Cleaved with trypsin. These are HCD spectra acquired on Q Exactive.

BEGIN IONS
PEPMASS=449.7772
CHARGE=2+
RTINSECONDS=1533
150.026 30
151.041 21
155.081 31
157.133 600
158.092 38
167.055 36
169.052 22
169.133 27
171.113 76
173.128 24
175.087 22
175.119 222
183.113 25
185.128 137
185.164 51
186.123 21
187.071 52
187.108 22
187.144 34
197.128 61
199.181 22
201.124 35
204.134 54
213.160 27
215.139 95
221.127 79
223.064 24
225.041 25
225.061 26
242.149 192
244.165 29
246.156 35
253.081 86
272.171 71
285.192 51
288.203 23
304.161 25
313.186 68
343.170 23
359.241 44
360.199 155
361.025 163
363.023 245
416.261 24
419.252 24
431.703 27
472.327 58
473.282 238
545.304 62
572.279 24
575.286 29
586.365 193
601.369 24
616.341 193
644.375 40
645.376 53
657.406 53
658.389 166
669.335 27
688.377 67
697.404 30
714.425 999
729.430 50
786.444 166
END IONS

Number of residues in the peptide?
Residues: 9.

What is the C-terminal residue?
R, arginine.

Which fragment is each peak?
175.119 = y1 +R, 360.199 = y3 +GQ, 473.282 = y4 +L, 586.365 = y5 +I, 657.406 = y6 +A, 714.425 = y7 +G, 185.128 = b2 +AI, 242.149 = b3 +G, 313.186 = b4 +A, 158.092 = y1-NH3, 343.170 = y3-NH3, 697.404 = y7-NH3, 157.133 = a2, 285.192 = a4, 171.113 = int IG

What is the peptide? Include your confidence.
1) AIGAILGQR - confident

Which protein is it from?
Signal recognition particle subunit SRP68 (LOC104227583, A0A1U7WLK5, Nicotiana sylvestris), residues 350 to 358; it is shared, with other genes numbering 4.